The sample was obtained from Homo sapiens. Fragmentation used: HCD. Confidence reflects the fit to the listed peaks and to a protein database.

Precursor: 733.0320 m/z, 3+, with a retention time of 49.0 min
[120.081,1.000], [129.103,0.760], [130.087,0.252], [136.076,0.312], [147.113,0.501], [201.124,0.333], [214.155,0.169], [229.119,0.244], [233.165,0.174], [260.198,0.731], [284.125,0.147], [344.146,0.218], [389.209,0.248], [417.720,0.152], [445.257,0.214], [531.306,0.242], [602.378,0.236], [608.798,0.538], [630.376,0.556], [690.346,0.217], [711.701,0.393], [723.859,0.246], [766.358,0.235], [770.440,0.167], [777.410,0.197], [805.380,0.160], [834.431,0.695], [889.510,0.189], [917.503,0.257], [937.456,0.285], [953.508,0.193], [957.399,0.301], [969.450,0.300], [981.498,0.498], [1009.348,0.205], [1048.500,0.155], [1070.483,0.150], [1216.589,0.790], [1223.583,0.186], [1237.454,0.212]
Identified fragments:
y1 +K: 147.11
y2 +I: 260.20
y5 +WED: 690.35
y6 +D: 805.38
y8 +DK: 1048.50
y10 +PA: 1216.59
y10++: 608.80
b4: 531.31
b5 +V: 630.38
b6 +M(ox): 777.41
b6++: 389.21
b7 +G: 834.43
b7++: 417.72
b8 +F: 981.50
b16++: 969.45
y1-H2O: 129.10
y1-NH3: 130.09
b8-CH4SO: 917.50
a5: 602.38
a8: 953.51
precursor-CH4SO+++: 711.70
int. DI-CO: 201.12
int. DI: 229.12
int. PAD: 284.13
imm(F): 120.08
Match: RIFNVM(ox)GFPADKDWEDIK
Chance of being right: 0.99
Calculated mass: 2196.0674 Da | Intensity explained: 75% | Cleavages seen: 10 of 17 | Source protein: Cyclin-dependent kinase 8 (CDK8, P49336) | Position in protein: 254-271 | Neutral mass: 2196.074 Da